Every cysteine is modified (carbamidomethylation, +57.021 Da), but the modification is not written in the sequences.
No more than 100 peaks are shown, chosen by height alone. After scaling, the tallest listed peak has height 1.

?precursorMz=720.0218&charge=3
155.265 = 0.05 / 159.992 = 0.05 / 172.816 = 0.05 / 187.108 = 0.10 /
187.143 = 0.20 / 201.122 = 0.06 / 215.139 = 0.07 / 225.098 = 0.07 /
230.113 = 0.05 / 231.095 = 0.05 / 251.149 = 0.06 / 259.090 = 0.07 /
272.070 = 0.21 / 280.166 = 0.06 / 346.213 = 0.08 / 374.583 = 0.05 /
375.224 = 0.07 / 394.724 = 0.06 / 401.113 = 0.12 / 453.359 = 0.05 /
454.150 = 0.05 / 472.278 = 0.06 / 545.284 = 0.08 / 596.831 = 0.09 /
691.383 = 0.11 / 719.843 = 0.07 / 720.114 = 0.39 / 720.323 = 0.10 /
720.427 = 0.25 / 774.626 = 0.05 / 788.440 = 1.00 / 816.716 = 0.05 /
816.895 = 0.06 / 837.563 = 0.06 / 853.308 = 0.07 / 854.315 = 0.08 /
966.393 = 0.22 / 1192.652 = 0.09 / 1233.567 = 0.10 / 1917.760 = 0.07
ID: CQ[Ammonia-loss]EEVSHIPAVHPGSFRPK [toss-up]
Ion assignments: 187.108 = int VS, 225.098 = int SH, 231.095 = int EE-CO, 251.149 = int HI, 259.090 = int EE, 272.070 = b2, 394.724 = y7²⁺, 401.113 = b3, 545.284 = int PGSFR, 596.831 = y11²⁺, 691.383 = y6, 788.440 = y7, 853.308 = b7, 966.393 = b8, 1192.652 = y11, 1233.567 = b11

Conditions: Taxon: Homo sapiens. Sample details: material: cerebrospinal fluid. Proteins were subjected to digestion with trypsin. The instrument used was Q Exactive. Processing: isotope clusters collapsed and converted to charge 1; other peaks left as measured.